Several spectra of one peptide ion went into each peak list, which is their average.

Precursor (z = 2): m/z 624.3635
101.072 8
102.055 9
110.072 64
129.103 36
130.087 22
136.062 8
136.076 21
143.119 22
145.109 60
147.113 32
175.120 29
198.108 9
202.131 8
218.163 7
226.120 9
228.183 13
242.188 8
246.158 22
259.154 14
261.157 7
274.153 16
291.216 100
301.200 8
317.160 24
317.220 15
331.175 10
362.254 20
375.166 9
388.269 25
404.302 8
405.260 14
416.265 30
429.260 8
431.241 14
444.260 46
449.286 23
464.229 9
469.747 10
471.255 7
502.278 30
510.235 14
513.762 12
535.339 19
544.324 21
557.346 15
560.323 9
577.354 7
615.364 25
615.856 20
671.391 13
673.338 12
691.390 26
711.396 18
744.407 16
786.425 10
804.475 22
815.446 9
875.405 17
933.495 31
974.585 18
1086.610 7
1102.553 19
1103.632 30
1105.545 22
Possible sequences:
1) (itraq4)-EGLLNQSAK(itraq4): 0.99
Modifications: an iTRAQ 4-plex tag on the N-terminus and an iTRAQ 4-plex tag on K9; Calculated monoisotopic mass: 1246.7125 Da; Matched intensity: 39%; Bond coverage: 8 of 8; Stretches of unproven order: none
Marked peaks: 101.07 -> Q immonium; 102.06 -> E immonium; 145.11 -> whole tag; 246.16 -> a1; 274.15 -> b1; 291.22 -> y1; 331.18 -> b2; 362.25 -> y2; 416.27 -> a3; 444.26 -> b3; 449.29 -> y3; 557.35 -> b4; 560.32 -> y4-NH3; 615.36 -> p-H2O²⁺; 615.86 -> p-NH3²⁺; 671.39 -> b5; 691.39 -> y5; 804.48 -> y6; 974.59 -> y8

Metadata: Sampled organism(s): Plasmodium falciparum. Peptides were fragmented with HCD.